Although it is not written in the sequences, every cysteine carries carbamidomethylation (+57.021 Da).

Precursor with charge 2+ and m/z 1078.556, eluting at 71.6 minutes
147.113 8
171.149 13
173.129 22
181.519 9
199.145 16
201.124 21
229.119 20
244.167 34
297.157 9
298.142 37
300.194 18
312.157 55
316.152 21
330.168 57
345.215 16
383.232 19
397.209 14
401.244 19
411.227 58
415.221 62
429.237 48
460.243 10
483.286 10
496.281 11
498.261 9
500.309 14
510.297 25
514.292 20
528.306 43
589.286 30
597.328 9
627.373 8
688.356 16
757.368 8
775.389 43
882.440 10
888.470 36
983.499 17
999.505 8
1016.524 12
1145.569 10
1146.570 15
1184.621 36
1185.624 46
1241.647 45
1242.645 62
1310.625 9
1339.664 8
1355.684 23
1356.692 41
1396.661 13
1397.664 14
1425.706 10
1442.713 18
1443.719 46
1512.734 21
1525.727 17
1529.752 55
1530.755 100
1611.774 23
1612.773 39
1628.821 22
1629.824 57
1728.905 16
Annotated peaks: 147.113: y1 | 244.167: y2 | 345.215: y3 | 460.243: y4 | 589.286: y5 | 688.356: y6 | 775.389: y7 | 888.470: y8 | 1016.524: y9 | 1184.621: y11 | 1241.647: y12 | 1355.684: y13 | 1442.713: y14 | 1529.752: y15 | 1628.821: y16 | 229.119: b2 | 330.168: b3 | 429.237: b4 | 528.306: b5 | 627.373: b6 | 999.505: y9-NH3 | 1425.706: y14-NH3 | 1512.734: y15-NH3 | 312.157: b3-H2O | 411.227: b4-H2O | 510.297: b5-H2O | 201.124: a2 | 401.244: a4 | 500.309: a5 | 171.149: internal VV-CO | 199.145: internal VV | 297.157: internal PAQ | 298.142: internal DTV-H2O | 300.194: internal TVV | 316.152: internal DTV | 415.221: internal DTVV | 1185.624: y11 iso1 | 1242.645: y12 iso1 | 1530.755: y15 iso1
Shortlist:
1) IDTVVVSSNGPAQLSVEDTPK	99%
Modifications: none; Calculated monoisotopic mass: 2155.1008 Da; Intensity explained: 72%; Cleavages seen: 18 of 20; Measured neutral mass: 2155.097 Da

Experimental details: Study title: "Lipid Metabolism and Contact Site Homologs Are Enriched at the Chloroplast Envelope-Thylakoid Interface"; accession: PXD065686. The sample was prepared from Lathyrus oleraceus. Digestion: trypsin. Note that the instrument was Orbitrap Eclipse.